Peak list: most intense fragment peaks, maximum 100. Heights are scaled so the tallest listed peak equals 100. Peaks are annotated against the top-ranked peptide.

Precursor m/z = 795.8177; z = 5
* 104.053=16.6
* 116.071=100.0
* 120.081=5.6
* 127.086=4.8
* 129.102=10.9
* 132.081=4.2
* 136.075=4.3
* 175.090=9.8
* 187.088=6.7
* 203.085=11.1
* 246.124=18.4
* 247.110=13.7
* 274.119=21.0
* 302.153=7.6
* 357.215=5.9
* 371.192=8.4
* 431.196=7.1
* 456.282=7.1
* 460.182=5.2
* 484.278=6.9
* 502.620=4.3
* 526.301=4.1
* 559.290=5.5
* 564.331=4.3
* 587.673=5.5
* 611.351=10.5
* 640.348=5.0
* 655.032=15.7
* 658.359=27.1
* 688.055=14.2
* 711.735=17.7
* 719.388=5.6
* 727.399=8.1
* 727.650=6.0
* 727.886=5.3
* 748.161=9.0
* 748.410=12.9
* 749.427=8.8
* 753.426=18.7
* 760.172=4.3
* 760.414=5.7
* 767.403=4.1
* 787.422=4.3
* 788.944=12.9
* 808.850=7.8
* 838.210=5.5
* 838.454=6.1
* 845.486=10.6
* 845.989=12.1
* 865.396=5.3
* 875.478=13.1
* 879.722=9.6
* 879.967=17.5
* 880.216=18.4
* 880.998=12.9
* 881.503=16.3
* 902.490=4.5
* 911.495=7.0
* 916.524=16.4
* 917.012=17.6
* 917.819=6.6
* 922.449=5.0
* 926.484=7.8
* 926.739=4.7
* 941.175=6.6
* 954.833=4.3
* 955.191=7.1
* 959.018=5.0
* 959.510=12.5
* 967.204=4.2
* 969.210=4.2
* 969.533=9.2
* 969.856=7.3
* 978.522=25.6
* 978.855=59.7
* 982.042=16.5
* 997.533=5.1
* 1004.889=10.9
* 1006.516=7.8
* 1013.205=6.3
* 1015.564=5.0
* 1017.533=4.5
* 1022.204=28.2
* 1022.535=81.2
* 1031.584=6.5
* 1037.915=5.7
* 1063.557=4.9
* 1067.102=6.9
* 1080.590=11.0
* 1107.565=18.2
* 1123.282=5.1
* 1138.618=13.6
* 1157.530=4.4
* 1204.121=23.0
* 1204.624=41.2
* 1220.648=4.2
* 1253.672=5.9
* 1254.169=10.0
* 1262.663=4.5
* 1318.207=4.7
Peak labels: 104.053 [imm. M], 120.081 [imm. F], 246.124 [a2], 274.119 [b2], 302.153 [int. AVM], 460.182 [b4], 502.620 [y13^3], 526.301 [y14^3], 587.673 [y16^3], 611.351 [y17^3], 655.032 [y18^3], 688.055 [y19^3], 711.735 [y20^3], 749.427 [y21^3], 753.426 [y13^2], 788.944 [y14^2], 808.850 [b14^2], 845.486 [y15^2], 845.989 [y15^2 isotope], 865.396 [b15^2], 880.998 [y16^2], 881.503 [y16^2 isotope], 916.524 [y17^2], 982.042 [y18^2], 1031.584 [y19^2], 1067.102 [y20^2]
Proposed peptide: SWADPRPEQASFEDLLAVMAALAPGHRFTLTPARPR, strong, 90%
Calculated monoisotopic mass: 3974.0374 Da
Share of listed intensity explained: 25%
Bonds covered: 12 of 35
Protein match: Phenylalanine--tRNA ligase beta subunit (pheT, B2UP38)
Protein positions: 647-682
Species: Akkermansia muciniphila
Neutral mass: 3974.052 Da

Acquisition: Species of origin: Akkermansia muciniphila ATCC BAA-835. The sample: strain: MucT (ATCC BAA-835); material: cells; medium: basal medium; treatment: vehicle control; time: 21 h. Proteins were digested with trypsin. Which instrument and fragmentation? Orbitrap Exploris 480 and HCD.